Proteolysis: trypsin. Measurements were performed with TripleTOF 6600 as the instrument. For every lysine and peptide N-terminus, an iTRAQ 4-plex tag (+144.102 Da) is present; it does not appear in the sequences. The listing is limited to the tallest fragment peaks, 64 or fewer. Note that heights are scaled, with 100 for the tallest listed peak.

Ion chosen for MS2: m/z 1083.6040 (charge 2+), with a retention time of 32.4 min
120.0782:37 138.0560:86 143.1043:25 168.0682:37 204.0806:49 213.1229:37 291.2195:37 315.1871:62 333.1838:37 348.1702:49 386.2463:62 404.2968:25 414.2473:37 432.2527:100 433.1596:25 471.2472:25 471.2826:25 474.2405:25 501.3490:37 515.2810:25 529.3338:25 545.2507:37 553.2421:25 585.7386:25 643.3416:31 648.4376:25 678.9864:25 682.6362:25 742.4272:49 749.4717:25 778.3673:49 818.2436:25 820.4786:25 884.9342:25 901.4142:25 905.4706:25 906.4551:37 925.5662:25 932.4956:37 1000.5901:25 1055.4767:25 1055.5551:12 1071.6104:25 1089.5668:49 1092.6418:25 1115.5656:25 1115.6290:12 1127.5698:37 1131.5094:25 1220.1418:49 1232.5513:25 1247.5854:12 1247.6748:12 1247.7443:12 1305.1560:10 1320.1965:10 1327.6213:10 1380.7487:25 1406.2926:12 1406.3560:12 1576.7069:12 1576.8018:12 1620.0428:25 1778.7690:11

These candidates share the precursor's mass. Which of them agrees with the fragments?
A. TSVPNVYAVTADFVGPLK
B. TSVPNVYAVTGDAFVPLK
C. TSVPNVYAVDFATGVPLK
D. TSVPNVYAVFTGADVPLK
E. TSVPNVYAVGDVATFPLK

Choose E, TSVPNVYAVGDVATFPLK. Compare the matched b and y ions: 9 for A, 8 for B, 8 for C, 9 for D and 12 for E.

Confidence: confident
Ions assigned:
120.0782: immonium F
291.2195: y1
315.1871: b2-H2O
333.1838: b2
404.2968: y2
414.2473: b3-H2O
432.2527: b3
501.3490: y3
643.3416: b5
648.4376: y4
742.4272: b6
749.4717: y5
820.4786: y6
905.4706: b7
1115.5656: b10-NH3
1247.6748: b11